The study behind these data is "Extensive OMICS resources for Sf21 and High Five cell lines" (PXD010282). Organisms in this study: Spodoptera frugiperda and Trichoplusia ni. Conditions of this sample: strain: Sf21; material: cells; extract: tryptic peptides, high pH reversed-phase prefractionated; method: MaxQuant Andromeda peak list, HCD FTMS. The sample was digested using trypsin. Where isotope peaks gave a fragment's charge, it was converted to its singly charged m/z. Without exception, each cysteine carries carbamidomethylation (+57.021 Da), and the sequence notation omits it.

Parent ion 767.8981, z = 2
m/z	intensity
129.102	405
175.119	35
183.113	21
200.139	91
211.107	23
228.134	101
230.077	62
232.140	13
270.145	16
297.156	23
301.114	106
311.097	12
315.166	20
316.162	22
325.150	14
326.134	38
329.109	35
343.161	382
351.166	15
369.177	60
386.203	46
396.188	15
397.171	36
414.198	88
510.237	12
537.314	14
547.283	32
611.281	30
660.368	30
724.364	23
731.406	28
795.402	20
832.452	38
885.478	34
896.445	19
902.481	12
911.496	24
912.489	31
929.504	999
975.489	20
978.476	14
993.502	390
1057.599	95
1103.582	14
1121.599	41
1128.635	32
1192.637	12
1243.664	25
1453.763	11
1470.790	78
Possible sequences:
- LNDAKPTAITSTM(+15.99)R (confident)
Modifications: oxidation on M13 | Molecular formula: C63H111N19O23S | Monoisotopic mass: 1533.7821 Da | Explained intensity: 76% | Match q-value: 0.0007 | Precursor neutral mass: 1533.782 Da | Order not fixed by the main ion series: L1-N2, S11-M13
Fragment annotation: y1 = 175.119; a2 = 200.139; b2-NH3 = 211.107; b2 = 228.134; internal PTA = 270.145; internal NDA = 301.114; a3 = 315.166; b3-H2O = 325.150; b3-NH3 = 326.134; b3 = 343.161; a4 = 386.203; b4-H2O = 396.188; b4-NH3 = 397.171; b4 = 414.198; y4 = 510.237; y5-CH4SO = 547.283; y5 = 611.281; y6-CH4SO = 660.368; y6 = 724.364; y7-CH4SO = 731.406; y7 = 795.402; y8-CH4SO = 832.452; y8 = 896.445; y9-CH4SO = 929.504; y9-H2O = 975.489; y9 = 993.502; y10-CH4SO = 1057.599; y10-H2O = 1103.582; y10 = 1121.599; y11-CH4SO = 1128.635; y11 = 1192.637; y12-CH4SO = 1243.664